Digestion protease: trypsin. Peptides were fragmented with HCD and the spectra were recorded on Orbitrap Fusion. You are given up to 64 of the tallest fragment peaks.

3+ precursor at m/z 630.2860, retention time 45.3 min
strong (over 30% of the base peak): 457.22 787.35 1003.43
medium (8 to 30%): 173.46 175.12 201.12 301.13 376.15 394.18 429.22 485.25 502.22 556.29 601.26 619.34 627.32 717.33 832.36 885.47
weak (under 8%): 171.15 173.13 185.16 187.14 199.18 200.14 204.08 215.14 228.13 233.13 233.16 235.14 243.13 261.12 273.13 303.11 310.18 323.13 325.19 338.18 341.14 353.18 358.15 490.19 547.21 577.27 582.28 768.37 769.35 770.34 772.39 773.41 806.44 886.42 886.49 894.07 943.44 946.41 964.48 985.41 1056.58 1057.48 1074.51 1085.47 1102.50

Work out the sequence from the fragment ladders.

The 3+ precursor at m/z 630.2860 corresponds to a neutral mass of 1887.836 Da.

y series, read from the C-terminus, starting from water plus a proton (19.018):
y1 175.12: +156.10 = R
y2 338.18: +163.06 = Y
y3 485.25: +147.07 = F
y4 556.29: +71.04 = A
y5 627.32: +71.03 = A
y6 787.35: +160.03 = C(+57.02)
y7 886.42: +99.07 = V
y8 943.44: +57.02 = G
y9 1057.48: +114.04 = N
Between the last y ion and the whole peptide (MH+): 831.36 = residues not identified by this step

Series: b; read from: N-terminus; start: a proton (1.007):
b2 301.13: +300.12 = a gap (could be H + Y, or N + W, in either order)
b3 358.15: +57.02 = G
b4 457.22: +99.07 = V
b6 717.33: +260.11 = a gap (could be L/I + M(+15.99), or P + Y, in either order)
b7 832.36: +115.03 = D
b8 946.41: +114.05 = N
b9 1003.43: +57.02 = G
b10 1102.50: +99.07 = V

So far the sequence reads (300.12 Da)GV(260.11 Da)DNGVC[Carbamidomethyl]AAFYR, with masses in place of the unread parts.

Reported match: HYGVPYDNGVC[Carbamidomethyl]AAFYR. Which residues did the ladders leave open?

300.12: HY, 300.122 by calculation
260.11: PY, 260.116 by calculation
Whole peptide: calculated 1887.836 Da, measured 1887.836.

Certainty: 0.99
Peak labels:
175.12	y(1)
233.13	int PY-CO
261.12	int PY
273.13	a(2)
301.13	b(2)
303.11	int C[Carbamidomethyl]AA
338.18	y(2)
358.15	b(3)
376.15	int PYD
394.18	y(6) 2+
429.22	a(4)
457.22	b(4)
485.25	y(3)
490.19	int PYDN
502.22	b(9) 2+
547.21	int PYDNG
556.29	y(4)
627.32	y(5)
717.33	b(6)
770.34	y(6)-NH3
787.35	y(6)
832.36	b(7)
886.42	y(7)
943.44	y(8)
946.41	b(8)
985.41	b(9)-H2O
1003.43	b(9)
1057.48	y(9)
1085.47	b(10)-NH3
1102.50	b(10)